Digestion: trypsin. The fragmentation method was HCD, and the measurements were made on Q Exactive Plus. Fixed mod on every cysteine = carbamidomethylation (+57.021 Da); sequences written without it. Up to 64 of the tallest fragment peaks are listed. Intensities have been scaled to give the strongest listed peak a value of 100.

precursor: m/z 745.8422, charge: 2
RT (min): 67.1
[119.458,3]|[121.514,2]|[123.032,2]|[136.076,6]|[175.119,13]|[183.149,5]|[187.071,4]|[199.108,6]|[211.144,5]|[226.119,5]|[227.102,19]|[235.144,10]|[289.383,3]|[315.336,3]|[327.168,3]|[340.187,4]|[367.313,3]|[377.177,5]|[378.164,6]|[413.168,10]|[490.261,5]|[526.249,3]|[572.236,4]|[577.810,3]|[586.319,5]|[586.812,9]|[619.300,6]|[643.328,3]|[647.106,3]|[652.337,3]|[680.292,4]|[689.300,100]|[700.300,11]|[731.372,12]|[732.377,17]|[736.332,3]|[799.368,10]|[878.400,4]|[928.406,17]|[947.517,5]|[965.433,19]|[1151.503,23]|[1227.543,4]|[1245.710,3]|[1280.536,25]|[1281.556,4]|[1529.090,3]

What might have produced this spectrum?
IPEGESMQELSDR
Estimated confidence: 99%

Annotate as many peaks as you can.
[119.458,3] unknown|[121.514,2] unknown|[123.032,2] unknown|[136.076,6] unknown|[175.119,13] y1|[183.149,5] a2|[187.071,4] internal EG|[199.108,6] internal PE-CO|[211.144,5] b2|[226.119,5] unknown|[227.102,19] internal PE|[235.144,10] unknown|[289.383,3] unknown|[315.336,3] unknown|[327.168,3] unknown|[340.187,4] b3|[367.313,3] unknown|[377.177,5] y3|[378.164,6] unknown|[413.168,10] internal PEGE|[490.261,5] y4|[526.249,3] b5|[572.236,4] unknown|[577.810,3] unknown|[586.319,5] unknown|[586.812,9] unknown|[619.300,6] y5|[643.328,3] unknown|[647.106,3] unknown|[652.337,3] unknown|[680.292,4] y12-H2O 2+|[689.300,100] y12 2+|[700.300,11] unknown|[731.372,12] unknown|[732.377,17] unknown|[736.332,3] unknown|[799.368,10] unknown|[878.400,4] y7|[928.406,17] unknown|[947.517,5] unknown|[965.433,19] y8|[1151.503,23] y10|[1227.543,4] unknown|[1245.710,3] unknown|[1280.536,25] y11|[1281.556,4] unknown|[1529.090,3] unknown

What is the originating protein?
Probable phosphoglycerate mutase GpmB (gpmB, P0A7A3, Escherichia coli), residues 116 to 128.

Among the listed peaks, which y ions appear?
y1, y3, y4, y5, y7, y8, y10, y11 and y12.

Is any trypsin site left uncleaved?
There are none.

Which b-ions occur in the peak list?
b2, b3 and b5.